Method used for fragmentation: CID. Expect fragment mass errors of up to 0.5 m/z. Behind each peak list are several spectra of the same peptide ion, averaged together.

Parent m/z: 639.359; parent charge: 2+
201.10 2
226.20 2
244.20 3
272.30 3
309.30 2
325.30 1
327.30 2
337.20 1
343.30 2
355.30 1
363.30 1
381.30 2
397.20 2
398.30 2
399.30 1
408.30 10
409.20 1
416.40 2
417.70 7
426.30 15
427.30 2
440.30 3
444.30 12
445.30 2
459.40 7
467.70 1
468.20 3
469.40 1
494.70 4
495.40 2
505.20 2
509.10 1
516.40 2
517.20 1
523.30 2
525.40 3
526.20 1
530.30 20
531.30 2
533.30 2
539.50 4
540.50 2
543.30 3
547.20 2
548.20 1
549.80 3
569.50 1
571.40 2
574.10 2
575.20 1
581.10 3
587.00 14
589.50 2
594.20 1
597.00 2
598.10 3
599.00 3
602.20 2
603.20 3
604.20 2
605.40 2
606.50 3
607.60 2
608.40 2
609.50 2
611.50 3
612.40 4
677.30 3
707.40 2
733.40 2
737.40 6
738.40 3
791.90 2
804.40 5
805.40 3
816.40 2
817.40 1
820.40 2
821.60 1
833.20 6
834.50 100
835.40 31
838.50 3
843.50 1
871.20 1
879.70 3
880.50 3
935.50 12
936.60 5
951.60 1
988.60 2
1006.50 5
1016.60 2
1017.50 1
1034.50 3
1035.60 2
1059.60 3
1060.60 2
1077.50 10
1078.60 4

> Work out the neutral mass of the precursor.
M = (m/z − 1.00728) × 2 = 1276.703 Da.

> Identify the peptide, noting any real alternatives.
TVAATPPAEPVPK
Certainty: firm

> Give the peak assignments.
* 417.70 = y8 2+
* 426.30 = b5-H2O
* 427.30 = b5-H2O isotope
* 440.30 = y4
* 444.30 = b5
* 445.30 = b5 isotope
* 523.30 = b6-H2O
* 530.30 = y11-H2O 2+
* 737.40 = y7
* 738.40 = y7 isotope
* 820.40 = b9-H2O
* 821.60 = b9-H2O isotope
* 834.50 = y8
* 835.40 = y8 isotope
* 838.50 = b9
* 935.50 = y9 or b10
* 1016.60 = b11-H2O
* 1017.50 = b11-H2O isotope
* 1034.50 = b11
* 1035.60 = b11 isotope
* 1059.60 = y11-H2O
* 1077.50 = y11
* 1078.60 = y11 isotope